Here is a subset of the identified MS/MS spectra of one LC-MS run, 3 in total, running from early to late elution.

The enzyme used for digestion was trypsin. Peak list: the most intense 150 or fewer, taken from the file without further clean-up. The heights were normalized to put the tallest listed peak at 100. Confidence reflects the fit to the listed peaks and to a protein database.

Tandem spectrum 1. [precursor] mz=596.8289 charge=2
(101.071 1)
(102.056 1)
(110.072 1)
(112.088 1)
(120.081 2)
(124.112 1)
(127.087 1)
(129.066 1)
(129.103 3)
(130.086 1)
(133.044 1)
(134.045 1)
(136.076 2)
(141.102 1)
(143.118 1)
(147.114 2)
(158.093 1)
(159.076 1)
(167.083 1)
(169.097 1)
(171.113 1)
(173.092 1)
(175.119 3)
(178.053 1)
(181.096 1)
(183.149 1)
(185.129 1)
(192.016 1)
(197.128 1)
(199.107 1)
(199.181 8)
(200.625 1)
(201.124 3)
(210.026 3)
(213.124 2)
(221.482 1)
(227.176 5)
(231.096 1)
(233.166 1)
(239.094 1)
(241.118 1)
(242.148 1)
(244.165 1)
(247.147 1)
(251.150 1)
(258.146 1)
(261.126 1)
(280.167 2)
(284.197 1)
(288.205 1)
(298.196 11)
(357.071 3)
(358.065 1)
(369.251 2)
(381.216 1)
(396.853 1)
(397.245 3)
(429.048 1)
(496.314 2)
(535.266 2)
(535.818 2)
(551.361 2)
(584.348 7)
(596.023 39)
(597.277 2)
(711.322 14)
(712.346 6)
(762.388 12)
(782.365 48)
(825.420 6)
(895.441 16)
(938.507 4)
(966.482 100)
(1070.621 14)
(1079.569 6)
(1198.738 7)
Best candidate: IIAIANYVC(cam)R, probability 0.99
Backbone bonds with an ion: 6 of 9
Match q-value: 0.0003
Neutral mass: 1191.643 Da
Fragment ions:
- y1 +R, 175.119
- y5, 711.322
- y6 +A, 782.365
- y7 +I, 895.441
- y8 +A, 966.482
- y9 +I, 1079.569
- b2 +II, 227.176
- y1-17, 158.093
- a2, 199.181
- int IA, 185.129
- int IAIA, 369.251
- immonium R-17, 112.088
- immonium C(cam), 133.044
- immonium Y, 136.076

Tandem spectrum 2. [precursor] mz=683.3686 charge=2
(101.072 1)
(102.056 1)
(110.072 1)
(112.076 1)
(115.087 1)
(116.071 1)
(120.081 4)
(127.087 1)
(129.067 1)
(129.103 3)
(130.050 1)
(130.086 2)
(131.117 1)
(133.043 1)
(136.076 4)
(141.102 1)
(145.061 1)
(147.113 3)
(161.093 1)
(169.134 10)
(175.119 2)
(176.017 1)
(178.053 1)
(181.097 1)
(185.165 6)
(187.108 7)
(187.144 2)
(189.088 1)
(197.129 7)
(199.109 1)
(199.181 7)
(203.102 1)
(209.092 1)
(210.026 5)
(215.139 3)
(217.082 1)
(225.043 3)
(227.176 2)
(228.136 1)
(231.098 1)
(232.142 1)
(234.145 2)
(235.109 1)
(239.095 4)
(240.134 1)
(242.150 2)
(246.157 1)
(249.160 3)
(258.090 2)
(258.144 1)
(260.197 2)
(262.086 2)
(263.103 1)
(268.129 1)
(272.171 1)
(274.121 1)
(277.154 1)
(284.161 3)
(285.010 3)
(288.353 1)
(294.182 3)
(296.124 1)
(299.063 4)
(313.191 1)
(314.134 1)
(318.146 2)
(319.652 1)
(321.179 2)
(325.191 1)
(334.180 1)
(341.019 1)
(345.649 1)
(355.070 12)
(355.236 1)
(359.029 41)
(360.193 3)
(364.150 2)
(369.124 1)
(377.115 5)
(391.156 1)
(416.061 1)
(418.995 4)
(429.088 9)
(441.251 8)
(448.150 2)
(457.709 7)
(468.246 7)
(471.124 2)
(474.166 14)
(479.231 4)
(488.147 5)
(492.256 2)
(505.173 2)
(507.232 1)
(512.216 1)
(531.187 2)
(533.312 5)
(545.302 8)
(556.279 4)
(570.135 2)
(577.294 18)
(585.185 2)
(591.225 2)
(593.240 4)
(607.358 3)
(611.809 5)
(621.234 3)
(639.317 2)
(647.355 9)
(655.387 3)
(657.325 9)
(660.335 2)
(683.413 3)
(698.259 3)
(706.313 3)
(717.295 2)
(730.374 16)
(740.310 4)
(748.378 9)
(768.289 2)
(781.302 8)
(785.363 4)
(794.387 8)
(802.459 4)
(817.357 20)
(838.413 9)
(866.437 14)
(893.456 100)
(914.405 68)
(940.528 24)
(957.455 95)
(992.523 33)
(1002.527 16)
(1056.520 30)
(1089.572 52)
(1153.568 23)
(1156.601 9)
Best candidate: VLPVYM(ox)NC(cam)LLK, probability 0.99
Backbone bonds with an ion: 8 of 10
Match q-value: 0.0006
Neutral mass: 1364.723 Da
Fragment ions:
- y1 +K, 147.113
- y2 +L, 260.197
- y4 +C(cam)L, 533.312
- y5 +N, 647.355
- y6 +M(ox), 794.387
- y7 +Y, 957.455
- y7^2, 479.231
- y8 +V, 1056.520
- y9 +P, 1153.568
- y9^2, 577.294
- y1-18, 129.103
- y1-17, 130.086
- y7-64, 893.456
- y8-64, 992.523
- y9-64, 1089.572
- a2, 185.165
- int PVY, 360.193
- int YM(ox)NC(cam), 585.185
- int PVYM(ox)NC(cam), 781.302
- immonium C(cam), 133.043
- immonium Y, 136.076

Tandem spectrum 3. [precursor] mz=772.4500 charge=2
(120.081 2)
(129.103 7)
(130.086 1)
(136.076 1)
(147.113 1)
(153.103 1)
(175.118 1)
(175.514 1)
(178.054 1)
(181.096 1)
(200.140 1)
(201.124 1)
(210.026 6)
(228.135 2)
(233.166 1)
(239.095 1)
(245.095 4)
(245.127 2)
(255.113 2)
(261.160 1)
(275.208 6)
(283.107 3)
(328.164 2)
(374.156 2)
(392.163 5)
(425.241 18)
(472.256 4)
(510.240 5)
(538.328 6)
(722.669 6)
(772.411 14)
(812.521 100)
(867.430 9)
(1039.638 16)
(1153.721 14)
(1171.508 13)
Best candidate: M(ox)PFINIPVLDIKK, probability 0.90
Backbone bonds with an ion: 6 of 12
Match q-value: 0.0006
Neutral mass: 1542.885 Da
Fragment ions:
- y1 +K, 147.113
- y2 +K, 275.208
- y7, 812.521
- y9 +NI, 1039.638
- b2 +M(ox)P, 245.095
- b3 +F, 392.163
- y1-18, 129.103
- y1-17, 130.086
- b2-64, 181.096
- b3-64, 328.164
- b3-18, 374.156
- int IN-28, 200.140
- int IN, 228.135
- int FI-28, 233.166
- int PF, 245.127
- int FI, 261.160
- int PVLD, 425.241
- int PFIN, 472.256
- immonium F, 120.081